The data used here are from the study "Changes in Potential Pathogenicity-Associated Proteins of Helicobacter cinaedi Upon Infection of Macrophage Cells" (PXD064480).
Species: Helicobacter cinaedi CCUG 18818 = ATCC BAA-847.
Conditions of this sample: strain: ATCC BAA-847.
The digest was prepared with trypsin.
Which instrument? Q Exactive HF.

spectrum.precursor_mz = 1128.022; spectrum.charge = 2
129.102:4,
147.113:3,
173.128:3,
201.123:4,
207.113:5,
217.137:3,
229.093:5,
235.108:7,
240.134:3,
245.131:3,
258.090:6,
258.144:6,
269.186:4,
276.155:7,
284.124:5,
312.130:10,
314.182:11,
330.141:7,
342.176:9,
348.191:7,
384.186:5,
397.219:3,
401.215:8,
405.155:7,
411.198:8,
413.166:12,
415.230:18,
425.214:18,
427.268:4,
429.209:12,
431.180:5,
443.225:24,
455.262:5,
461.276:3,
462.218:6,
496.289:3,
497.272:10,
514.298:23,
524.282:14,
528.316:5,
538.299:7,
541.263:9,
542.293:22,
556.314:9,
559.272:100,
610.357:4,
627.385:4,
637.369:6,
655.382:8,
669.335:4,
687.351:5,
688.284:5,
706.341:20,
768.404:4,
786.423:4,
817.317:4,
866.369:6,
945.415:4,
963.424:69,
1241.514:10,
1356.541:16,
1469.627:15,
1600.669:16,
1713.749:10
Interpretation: VTGGGGIIMLDDYPC[Carbamidomethyl]FPGEEK (prob. 99%)
Chemical formula: C99H151N23O33S2 | Explained intensity: 69% | Cleavages seen: 15 of 20 | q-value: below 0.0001 | Protein match: dTDP-6-deoxy-L-hexose 3-O-methyltransferase (HCBAA847_0762, A0AAI8MLP5) | Location: 172-192 | Taxon: Helicobacter cinaedi | Precursor neutral mass: 2254.029 Da | Residues the ladder does not order: V1-T2, D12-Y13, G18-E19
Peak annotations:
- y5+, 559.272
- y8+, 963.424
- a7+, 514.298
- b7+, 542.293
- y6+, 706.341
- y11+, 1356.541
- y13+, 1600.669
- y12+, 1469.627
- b7-H2O+, 524.282
- internal-PGEE, 413.166
- b6+, 429.209
- y10+, 1241.514
- y14+, 1713.749
- y5-H2O+, 541.263
- b6-H2O+, 411.198
- a6+, 401.215
- b8+, 655.382
- y2+, 276.155
- b8-H2O+, 637.369
- y4+, 462.218
- internal-PC[Carbamidomethyl], 258.090
- y7+, 866.369
- b3+, 258.144
- internal-PGE, 284.124
- internal-GGGG, 229.093
- a8+, 627.385
- b9+, 786.423
- b2+, 201.123
- y1-H2O+, 129.102
- y8-H2O+, 945.415
- b9-H2O+, 768.404
- b3-H2O+, 240.134
- y1+, 147.113
- internal-IM-CO, 217.137
- a2+, 173.128
- internal-IM, 245.131